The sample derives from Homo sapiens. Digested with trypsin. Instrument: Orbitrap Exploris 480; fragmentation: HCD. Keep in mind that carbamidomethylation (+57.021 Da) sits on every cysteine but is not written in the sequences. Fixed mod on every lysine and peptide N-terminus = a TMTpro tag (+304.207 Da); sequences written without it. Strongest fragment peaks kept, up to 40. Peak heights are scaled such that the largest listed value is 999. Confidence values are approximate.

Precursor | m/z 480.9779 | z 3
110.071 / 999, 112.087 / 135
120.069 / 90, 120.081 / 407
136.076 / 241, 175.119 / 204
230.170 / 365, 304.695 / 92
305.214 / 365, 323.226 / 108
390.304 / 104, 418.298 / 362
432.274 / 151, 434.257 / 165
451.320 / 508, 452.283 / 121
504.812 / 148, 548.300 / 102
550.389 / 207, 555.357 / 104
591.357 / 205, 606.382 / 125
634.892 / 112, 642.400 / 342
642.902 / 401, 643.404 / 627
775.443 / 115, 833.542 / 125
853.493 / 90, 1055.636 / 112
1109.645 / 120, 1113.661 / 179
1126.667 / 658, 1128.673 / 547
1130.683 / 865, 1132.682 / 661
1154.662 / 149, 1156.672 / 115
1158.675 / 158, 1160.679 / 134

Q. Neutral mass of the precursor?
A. Neutral mass: 1439.912 Da; formula: (m/z − 1.00728) × 3.

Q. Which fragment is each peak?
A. y1 +K = 451.32, y2 +V = 550.39, y5 +PSV = 833.54, b1 +F = 452.28, b2(2+) +R = 304.70, b2-NH3 = 591.36, b4-NH3 = 775.44, Imm-R-NH3 = 112.09, Imm-F = 120.08, cleaved tag = 305.21

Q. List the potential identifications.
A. FRPSVVK, 98%

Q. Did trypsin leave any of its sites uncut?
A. None.

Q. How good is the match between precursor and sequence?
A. The error is +0.6 ppm, given a calculated m/z of 480.9776.

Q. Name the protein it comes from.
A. Dynein light chain Tctex-type protein 2B (DYNLT2B, Q8WW35), residues 39 to 45.